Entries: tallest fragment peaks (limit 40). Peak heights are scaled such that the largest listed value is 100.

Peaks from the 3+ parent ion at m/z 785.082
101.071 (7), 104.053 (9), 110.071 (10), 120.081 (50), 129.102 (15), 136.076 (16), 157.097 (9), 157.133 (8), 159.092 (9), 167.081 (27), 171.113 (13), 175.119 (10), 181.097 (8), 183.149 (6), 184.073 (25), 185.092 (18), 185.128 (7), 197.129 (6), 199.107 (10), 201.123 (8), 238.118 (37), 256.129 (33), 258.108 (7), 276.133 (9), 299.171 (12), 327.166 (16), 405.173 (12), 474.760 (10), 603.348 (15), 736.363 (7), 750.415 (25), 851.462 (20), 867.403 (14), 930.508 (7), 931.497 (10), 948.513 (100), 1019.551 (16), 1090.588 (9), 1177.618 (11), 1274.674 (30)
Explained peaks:
- 101.071: imm. Q
- 104.053: imm. M
- 120.081: imm. F
- 157.097: int PS-CO
- 157.133: a2
- 167.081: int PS-H2O
- 171.113: int PT-CO
- 181.097: int PT-H2O
- 185.092: int PS
- 185.128: b2
- 197.129: int VP
- 199.107: int PT
- 238.118: int PSA-H2O
- 256.129: int PSA
- 258.108: int QE
- 276.133: int FQ
- 327.166: int PSAA
- 405.173: int FQE
- 474.760: y8++
- 603.348: y5
- 736.363: b6
- 750.415: y6
- 851.462: y7
- 867.403: b7
- 930.508: y8-H2O
- 948.513: y8
- 1019.551: y9
- 1090.588: y10
- 1177.618: y11
- 1274.674: y12
Peptide: LAFQEFMIVPSAAPTFSE[Methyl]ALR[Methyl]
Posterior probability: 85%
Modified residues: methylation on E18 and methylation on R21 | Cleavages seen: 11 of 20 | Source protein: Enolase (emp-7, Q7RV85) | Residues: 164-184

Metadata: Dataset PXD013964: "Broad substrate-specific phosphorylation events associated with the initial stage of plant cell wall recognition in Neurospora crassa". Sample source (organism): Neurospora crassa. Experimental condition: strain: FGSC 2489; genotype: wild type; medium: Vogel's salts, pre-grown on 2% sucrose; treatment: glucomannodextrins; dose: 2 mM; time: 2 minute. Protease used: trypsin. Instrument = Q Exactive.